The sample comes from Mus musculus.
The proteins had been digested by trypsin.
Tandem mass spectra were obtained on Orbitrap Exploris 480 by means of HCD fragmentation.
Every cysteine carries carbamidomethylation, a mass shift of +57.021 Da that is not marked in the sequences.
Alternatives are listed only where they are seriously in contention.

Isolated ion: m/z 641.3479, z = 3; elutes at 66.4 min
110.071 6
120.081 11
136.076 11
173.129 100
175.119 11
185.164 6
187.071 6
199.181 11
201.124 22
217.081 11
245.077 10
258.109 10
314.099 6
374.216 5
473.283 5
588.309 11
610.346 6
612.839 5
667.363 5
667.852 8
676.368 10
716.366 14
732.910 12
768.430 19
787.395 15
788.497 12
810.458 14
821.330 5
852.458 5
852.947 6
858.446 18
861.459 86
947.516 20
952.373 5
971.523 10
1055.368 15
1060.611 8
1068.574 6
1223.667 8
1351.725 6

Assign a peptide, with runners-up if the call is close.
SIGEAIQYLHSINIAHR
Chance of being right: 0.99

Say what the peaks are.
ion	m/z
y1	175.119
y5	610.346
y7	810.458
y8	947.516
y9	1060.611
y10	1223.667
y11	1351.725
y11 2+	676.368
y12 2+	732.910
y13 2+	768.430
y15 2+	861.459
b2	201.124
y11-H2O 2+	667.363
y11-NH3 2+	667.852
y15-H2O 2+	852.458
y15-NH3 2+	852.947
a2	173.129
int. GE	187.071
int. GEA	258.109
imm. H	110.071
imm. Y	136.076
Likely interfering peptide: DESSPYAAMLAAQDVAQR/3 at m/z 641.64, with b2 245.077, y3 374.216, y4 473.283, y5 588.309, y6 716.366, b8 821.330, y8 858.446, b9 952.373, y9 971.523